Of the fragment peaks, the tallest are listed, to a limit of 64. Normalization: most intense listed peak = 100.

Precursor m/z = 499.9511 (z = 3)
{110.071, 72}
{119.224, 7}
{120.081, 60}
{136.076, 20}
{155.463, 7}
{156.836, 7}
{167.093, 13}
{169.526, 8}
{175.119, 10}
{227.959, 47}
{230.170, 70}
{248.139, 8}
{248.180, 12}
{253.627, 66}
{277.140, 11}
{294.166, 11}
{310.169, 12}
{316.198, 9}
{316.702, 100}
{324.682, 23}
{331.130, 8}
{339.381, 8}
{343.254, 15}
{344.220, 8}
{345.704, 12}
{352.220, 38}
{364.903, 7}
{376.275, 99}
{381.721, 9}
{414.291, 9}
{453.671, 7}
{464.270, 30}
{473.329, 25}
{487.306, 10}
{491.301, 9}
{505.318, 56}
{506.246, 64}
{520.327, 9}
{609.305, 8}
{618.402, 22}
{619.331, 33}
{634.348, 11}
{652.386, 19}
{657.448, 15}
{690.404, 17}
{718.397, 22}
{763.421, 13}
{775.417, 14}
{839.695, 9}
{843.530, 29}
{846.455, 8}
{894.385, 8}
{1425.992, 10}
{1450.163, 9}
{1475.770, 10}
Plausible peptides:
* HRPDLVQFEK(tmt)	0.99
Modifications: a TMT 6/10/11-plex tag on K10
Elemental formula: C65[13C]4H109N18[15N]O18
Intensity explained: 52%
Bond coverage: 7 of 9
Source protein: Spectrin beta chain (beta-Spec, Q00963)
Position in protein: 211-220
Organism: Drosophila melanogaster
Identified fragments:
imm H	110.071
imm F	120.081
tag ion	230.170
b_4++	253.627
b_2-NH3+	277.140
b_2+	294.166
b_5++	310.169
y_1+	376.275
y_4-H2O++	381.721
y_2-H2O+	487.306
y_2+	505.318
b_4+	506.246
b_5+	619.331
y_3+	652.386
a_6+	690.404
b_6+	718.397
y_4-NH3+	763.421
b_7+	846.455

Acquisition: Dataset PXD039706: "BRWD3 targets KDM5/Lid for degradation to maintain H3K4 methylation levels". Sample from Drosophila melanogaster. Conditions of this sample: material: embryos; time: 18-24 h after egg laying; extract: anti-HA immunoprecipitation; mixed conditions: BRWD3-HA IP and Oregon-R control IP, 3 replicates each. The digest was prepared with trypsin. The instrument in this experiment was Orbitrap Fusion; ions were fragmented by HCD.